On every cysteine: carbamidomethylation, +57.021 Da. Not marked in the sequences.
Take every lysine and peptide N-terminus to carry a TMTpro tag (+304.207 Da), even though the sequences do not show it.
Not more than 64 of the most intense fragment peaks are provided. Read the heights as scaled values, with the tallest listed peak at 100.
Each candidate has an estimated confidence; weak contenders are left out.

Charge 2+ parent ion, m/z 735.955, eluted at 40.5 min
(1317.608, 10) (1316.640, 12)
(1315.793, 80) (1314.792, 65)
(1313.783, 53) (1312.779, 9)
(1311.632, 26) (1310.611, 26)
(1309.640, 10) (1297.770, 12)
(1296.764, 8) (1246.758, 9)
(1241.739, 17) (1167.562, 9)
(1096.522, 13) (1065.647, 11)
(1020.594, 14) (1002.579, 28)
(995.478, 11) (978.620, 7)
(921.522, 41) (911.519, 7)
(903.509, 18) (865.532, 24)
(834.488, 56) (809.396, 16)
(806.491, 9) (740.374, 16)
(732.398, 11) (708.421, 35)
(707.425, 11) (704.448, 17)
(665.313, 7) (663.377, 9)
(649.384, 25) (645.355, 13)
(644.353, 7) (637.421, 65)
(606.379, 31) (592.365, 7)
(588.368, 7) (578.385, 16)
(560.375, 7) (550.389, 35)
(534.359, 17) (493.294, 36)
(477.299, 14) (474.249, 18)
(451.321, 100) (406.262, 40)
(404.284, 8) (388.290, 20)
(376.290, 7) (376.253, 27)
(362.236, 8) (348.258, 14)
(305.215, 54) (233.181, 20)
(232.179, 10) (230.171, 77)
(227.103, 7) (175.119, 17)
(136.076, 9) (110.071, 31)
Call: TSIEVSVK 99%
Modified residues: only the fixed ones
Calculated mass: 1469.8950 Da
Matched intensity: 41%
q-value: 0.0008
Residues the ladder does not order: E4-V5
Interpreted peaks: whole tag (305.215); b1 (406.262); y1 (451.321); b2 (493.294); y2 (550.389); a3 (578.385); b3-H2O (588.368); b3 (606.379); y3 (637.421); a5 (806.491); b5 (834.488); y5 (865.532); b6-H2O (903.509); b6 (921.522); y6 (978.620); b7-H2O (1002.579); b7 (1020.594); y7 (1065.647)

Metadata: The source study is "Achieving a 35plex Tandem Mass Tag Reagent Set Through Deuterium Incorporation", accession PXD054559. Sample: Homo sapiens. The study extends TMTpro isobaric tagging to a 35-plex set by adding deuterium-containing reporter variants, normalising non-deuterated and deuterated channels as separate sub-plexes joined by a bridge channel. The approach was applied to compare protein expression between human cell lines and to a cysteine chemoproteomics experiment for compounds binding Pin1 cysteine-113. Recorded for this sample: material: cells. The proteins underwent trypsin digestion. The fragments were produced by HCD.